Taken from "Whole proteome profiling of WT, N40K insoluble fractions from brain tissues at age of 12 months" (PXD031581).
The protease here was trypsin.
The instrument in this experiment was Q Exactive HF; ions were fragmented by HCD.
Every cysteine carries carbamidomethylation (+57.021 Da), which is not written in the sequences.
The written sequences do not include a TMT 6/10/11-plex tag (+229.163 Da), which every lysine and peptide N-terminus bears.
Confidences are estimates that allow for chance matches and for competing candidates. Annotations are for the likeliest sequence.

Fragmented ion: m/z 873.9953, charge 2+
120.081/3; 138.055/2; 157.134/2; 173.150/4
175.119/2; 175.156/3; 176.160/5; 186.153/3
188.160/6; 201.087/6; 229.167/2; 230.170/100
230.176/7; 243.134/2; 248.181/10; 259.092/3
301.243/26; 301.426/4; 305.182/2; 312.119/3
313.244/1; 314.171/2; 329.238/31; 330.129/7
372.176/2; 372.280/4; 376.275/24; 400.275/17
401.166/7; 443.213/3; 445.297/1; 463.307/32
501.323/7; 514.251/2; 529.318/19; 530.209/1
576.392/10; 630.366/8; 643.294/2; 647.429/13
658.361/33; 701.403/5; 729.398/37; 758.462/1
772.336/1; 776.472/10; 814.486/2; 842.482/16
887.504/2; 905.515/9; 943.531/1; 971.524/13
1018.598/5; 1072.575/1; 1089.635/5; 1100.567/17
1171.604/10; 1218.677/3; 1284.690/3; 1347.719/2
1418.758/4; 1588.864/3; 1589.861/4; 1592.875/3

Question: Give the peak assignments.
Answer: y1 (376.275); y2 (463.307); y3 (576.392); y4 (647.429); y5 (776.472); y6 (905.515); y7 (1018.598); y8 (1089.635); y9 (1218.677); y10 (1347.719); y11 (1418.758); b1 (329.238); b2 (400.275); b3 (529.318); b4 (658.361); b5 (729.398); b6 (842.482); b7 (971.524); b8 (1100.567); b9 (1171.604); b10 (1284.690); y2-H2O (445.297); y5-H2O (758.462); y6-H2O (887.504); a1 (301.243); a2 (372.280); a3 (501.323); a4 (630.366); a5 (701.403); a6 (814.486); a7 (943.531); a8 (1072.575); int. AE (201.087); int. IE (243.134); int. EE (259.092); int. AEE-H2O (312.119); int. EAI (314.171); int. AEE (330.129); int. IEE (372.176); int. AEEA (401.166); int. EEAI (443.213); whole tag (230.170)

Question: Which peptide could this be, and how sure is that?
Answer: VAEEAIEEAISK
How sure: secure, 99%

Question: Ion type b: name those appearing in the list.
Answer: b1, b2, b3, b4, b5, b6, b7, b8, b9 and b10.

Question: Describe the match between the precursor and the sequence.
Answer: Expected m/z 873.9981; deviation -3.2 ppm.